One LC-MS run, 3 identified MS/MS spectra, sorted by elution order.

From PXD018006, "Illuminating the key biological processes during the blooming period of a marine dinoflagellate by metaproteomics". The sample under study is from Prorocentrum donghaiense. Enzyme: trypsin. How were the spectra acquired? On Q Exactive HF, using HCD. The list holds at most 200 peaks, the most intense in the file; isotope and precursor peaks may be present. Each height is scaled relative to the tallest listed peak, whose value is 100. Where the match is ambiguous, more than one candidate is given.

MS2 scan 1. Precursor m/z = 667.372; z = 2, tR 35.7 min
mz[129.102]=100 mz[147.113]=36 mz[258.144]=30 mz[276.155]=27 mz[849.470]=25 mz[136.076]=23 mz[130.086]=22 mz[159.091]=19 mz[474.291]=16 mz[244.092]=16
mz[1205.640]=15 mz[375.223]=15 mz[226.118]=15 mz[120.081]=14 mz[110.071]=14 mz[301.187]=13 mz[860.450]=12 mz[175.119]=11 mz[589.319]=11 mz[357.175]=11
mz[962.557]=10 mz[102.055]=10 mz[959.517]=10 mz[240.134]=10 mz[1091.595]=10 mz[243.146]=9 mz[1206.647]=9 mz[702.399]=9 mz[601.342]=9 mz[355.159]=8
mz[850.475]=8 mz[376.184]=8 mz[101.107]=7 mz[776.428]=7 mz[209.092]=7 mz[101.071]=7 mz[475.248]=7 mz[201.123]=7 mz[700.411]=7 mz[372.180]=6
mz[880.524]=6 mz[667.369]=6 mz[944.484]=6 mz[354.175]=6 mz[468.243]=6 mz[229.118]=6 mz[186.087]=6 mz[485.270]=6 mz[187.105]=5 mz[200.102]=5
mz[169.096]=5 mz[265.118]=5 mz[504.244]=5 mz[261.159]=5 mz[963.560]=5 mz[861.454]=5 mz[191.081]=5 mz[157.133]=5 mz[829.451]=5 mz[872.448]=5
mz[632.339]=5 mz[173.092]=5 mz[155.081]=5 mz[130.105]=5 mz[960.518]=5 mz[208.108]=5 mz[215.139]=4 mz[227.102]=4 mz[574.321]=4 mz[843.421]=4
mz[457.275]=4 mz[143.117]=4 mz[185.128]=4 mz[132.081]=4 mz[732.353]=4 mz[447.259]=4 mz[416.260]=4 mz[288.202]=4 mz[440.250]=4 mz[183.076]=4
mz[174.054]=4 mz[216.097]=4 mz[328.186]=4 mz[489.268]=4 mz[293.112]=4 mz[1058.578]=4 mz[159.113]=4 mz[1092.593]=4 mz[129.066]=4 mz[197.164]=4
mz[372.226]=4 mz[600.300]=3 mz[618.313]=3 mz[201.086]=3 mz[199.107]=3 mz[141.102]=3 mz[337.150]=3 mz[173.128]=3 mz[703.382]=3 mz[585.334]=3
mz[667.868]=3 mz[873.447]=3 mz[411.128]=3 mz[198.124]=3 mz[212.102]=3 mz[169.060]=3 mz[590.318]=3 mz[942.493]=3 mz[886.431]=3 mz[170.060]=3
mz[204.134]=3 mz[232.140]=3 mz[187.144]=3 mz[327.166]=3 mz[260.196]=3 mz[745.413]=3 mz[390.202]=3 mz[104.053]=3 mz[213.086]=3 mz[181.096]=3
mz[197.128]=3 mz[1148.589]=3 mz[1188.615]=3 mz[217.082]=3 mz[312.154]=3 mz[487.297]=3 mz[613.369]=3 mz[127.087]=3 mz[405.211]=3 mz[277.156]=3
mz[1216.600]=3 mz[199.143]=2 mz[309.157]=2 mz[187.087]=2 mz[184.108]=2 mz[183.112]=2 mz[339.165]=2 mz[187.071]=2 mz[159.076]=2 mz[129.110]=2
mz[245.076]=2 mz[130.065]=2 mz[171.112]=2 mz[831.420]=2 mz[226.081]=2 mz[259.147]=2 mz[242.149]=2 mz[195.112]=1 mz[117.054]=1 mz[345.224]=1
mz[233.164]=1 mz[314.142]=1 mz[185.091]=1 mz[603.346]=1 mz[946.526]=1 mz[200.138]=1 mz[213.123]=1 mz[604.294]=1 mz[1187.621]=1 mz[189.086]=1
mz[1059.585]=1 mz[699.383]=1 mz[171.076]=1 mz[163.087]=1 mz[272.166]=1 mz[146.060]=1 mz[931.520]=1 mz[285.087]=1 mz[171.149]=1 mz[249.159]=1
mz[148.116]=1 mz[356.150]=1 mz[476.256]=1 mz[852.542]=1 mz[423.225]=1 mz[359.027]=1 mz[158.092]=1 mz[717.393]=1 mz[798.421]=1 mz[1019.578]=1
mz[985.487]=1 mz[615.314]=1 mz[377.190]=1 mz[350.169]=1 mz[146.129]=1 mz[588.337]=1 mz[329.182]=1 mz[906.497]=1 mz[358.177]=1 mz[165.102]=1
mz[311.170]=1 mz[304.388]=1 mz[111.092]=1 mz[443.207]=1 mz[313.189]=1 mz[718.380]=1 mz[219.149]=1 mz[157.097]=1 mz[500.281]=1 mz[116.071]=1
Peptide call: KNEIFLDVVEK - secure
Elemental formula: C61H100N14O19
Monoisotopic mass: 1332.7289 Da
Cleavages seen: 10 of 10
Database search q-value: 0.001
Protein: MHD domain-containing protein (PCOR1329_LOCUS22289, A0ABN9RQT0)
Peak assignments: 147.11 = y1+ +K, 276.16 = y2+ +E, 375.22 = y3+ +V, 474.29 = y4+ +V, 589.32 = y5+ +D, 702.40 = y6+ +L, 849.47 = y7+ +F, 962.56 = y8+ +I, 1091.60 = y9+ +E, 1205.64 = y10+ +N, 243.15 = b2+ +KN, 485.27 = b4+ +EI, 632.34 = b5+ +F, 860.45 = b7+ +LD, 959.52 = b8+ +V, 1058.58 = b9+ +V, 1187.62 = b10+ +E, 129.10 = y1-H2O+, 130.09 = y1-NH3+, 258.14 = y2-H2O+, 1188.62 = y10-NH3+, 226.12 = b2-NH3+, 354.18 = b3-H2O+, 355.16 = b3-NH3+, 468.24 = b4-NH3+, 615.31 = b5-NH3+, 843.42 = b7-NH3+, 942.49 = b8-NH3+, 101.11 = a1+, 457.28 = a4+, 931.52 = a8+, 667.37 = precursor++, 328.19 = internal LDV, 339.17 = internal NEI-H2O, 357.18 = internal NEI, 376.18 = internal FLD, 390.20 = internal EIF, 489.27 = internal IFLD, 504.24 = internal NEIF, 102.06 = imm(E), 120.08 = imm(F), 148.12 = y1+ isotope, 259.15 = y2-H2O+ isotope, 277.16 = y2+ isotope, 358.18 = internal NEI isotope, 377.19 = internal FLD isotope, 590.32 = y5+ isotope, 667.87 = precursor++ isotope, 850.48 = y7+ isotope, 861.45 = b7+ isotope, 960.52 = b8+ isotope, 963.56 = y8+ isotope, 1059.59 = b9+ isotope, 1092.59 = y9+ isotope, 1206.65 = y10+ isotope

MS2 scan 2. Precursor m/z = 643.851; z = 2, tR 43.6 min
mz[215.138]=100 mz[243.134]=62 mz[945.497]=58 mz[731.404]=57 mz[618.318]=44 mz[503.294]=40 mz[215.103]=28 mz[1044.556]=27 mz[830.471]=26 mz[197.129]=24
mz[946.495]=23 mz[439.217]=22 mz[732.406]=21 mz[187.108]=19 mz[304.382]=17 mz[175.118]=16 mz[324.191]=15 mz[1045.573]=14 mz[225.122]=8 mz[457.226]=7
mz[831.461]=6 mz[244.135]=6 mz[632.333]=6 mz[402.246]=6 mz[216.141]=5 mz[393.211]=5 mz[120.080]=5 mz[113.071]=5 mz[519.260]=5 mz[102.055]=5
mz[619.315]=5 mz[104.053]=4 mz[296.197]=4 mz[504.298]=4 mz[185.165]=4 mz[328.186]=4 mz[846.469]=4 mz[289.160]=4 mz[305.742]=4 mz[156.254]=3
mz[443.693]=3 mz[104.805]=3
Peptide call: ELVDVIDTLNR - secure
Elemental formula: C55H95N15O20
Monoisotopic mass: 1285.6878 Da
Cleavages seen: 9 of 10
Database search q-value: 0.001
Protein: Uncharacterized protein (PCOR1329_LOCUS31352, A0ABN9SPE9)
Peak assignments: 175.12 = y1+ +R, 289.16 = y2+ +N, 402.25 = y3+ +L, 503.29 = y4+ +T, 618.32 = y5+ +D, 731.40 = y6+ +I, 830.47 = y7+ +V, 945.50 = y8+ +D, 1044.56 = y9+ +V, 243.13 = b2+ +EL, 457.23 = b4+ +VD, 225.12 = b2-H2O+, 324.19 = b3-H2O+, 439.22 = b4-H2O+, 102.06 = a1+, 215.14 = a2+, 187.11 = internal VD-CO, 215.10 = internal VD, 328.19 = internal LVD, 216.14 = a2+ isotope, 244.14 = b2+ isotope, 504.30 = y4+ isotope, 619.32 = y5+ isotope, 732.41 = y6+ isotope, 946.50 = y8+ isotope

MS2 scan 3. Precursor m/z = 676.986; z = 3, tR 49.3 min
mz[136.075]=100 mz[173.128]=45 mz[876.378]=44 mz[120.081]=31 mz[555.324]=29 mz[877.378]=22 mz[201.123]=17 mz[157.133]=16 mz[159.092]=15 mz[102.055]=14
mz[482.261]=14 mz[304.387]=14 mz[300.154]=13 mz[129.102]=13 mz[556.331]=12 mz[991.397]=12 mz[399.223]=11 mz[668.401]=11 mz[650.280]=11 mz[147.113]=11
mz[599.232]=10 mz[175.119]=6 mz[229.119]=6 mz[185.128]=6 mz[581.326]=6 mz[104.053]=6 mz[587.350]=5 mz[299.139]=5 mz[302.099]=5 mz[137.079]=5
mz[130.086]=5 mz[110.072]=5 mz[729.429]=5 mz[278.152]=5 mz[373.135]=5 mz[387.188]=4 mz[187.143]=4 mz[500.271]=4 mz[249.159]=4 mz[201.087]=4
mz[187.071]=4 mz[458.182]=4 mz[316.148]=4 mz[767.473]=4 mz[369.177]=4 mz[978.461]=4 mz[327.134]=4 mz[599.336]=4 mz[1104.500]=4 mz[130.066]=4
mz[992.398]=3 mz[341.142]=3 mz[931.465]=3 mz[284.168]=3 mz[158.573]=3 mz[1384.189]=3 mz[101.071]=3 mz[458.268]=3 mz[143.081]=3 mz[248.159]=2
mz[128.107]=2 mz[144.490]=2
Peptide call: TVDALVYYIDPENEEMK - secure
Elemental formula: C90H137N19O32S
Monoisotopic mass: 2027.9398 Da
Cleavages seen: 11 of 16
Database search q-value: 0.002
Peak assignments: 147.11 = y1+ +K, 278.15 = y2+ +M, 650.28 = y5+ +NEE, 876.38 = y7+ +PE, 991.40 = y8+ +D, 1104.50 = y9+ +I, 201.12 = b2+ +TV, 316.15 = b3+ +D, 387.19 = b4+ +A, 500.27 = b5+ +L, 599.34 = b6+ +V, 129.10 = y1-H2O+, 130.09 = y1-NH3+, 369.18 = b4-H2O+, 482.26 = b5-H2O+, 581.33 = b6-H2O+, 173.13 = a2+, 157.13 = internal AL-CO, 185.13 = internal AL, 187.07 = internal DA, 229.12 = internal ID, 299.14 = internal YY-CO, 300.15 = internal DAL, 327.13 = internal YY, 341.14 = internal PEN, 373.14 = internal ENE, 399.22 = internal VDAL, 599.23 = internal PENEE, 102.06 = imm(E), 104.05 = imm(M), 136.08 = imm(Y), 137.08 = imm(Y) isotope, 877.38 = y7+ isotope, 992.40 = y8+ isotope